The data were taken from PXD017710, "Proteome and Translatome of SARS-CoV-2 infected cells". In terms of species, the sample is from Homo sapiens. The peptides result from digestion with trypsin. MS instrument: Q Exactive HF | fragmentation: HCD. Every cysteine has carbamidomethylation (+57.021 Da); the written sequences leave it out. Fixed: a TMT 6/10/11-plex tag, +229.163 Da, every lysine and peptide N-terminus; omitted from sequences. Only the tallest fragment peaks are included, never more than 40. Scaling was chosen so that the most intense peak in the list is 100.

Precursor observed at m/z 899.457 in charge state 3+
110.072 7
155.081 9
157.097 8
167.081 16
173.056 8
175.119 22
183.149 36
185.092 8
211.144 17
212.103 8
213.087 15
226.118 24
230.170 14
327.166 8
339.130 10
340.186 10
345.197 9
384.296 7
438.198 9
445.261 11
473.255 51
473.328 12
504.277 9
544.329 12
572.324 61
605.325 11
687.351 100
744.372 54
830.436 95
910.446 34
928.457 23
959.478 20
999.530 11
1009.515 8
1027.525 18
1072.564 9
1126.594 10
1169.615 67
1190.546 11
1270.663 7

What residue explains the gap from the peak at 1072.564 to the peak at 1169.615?
A gap of 97.051 fits proline (P), residue mass 97.053.

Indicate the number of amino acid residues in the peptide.
Number of residues: 24.

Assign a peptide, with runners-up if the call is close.
DGAVN[Deamidated]GPSVVGDQTPIEPQTSIER
Match probability: 0.99
Alternatives: n/a

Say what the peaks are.
175.119,y1
504.277,y4
605.325,y5
830.436,y7
959.478,y8
1072.564,y9
1169.615,y10
1270.663,y11
345.197,b1
473.255,b3
572.324,b4
687.351,b5
744.372,b6
928.457,b8
1027.525,b9
1126.594,b10
910.446,b8-H2O
1009.515,b9-H2O
445.261,a3
544.329,a4
999.530,a9
155.081,GP internal
157.097,VG internal
167.081,PS-H2O internal
173.056,N[Deamidated]G internal
183.149,PI-CO internal
185.092,PS internal
211.144,PI internal
226.118,PQ internal
327.166,QTP internal
340.186,PIE internal
230.170,whole tag

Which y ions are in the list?
y1, y4, y5, y7, y8, y9, y10 and y11.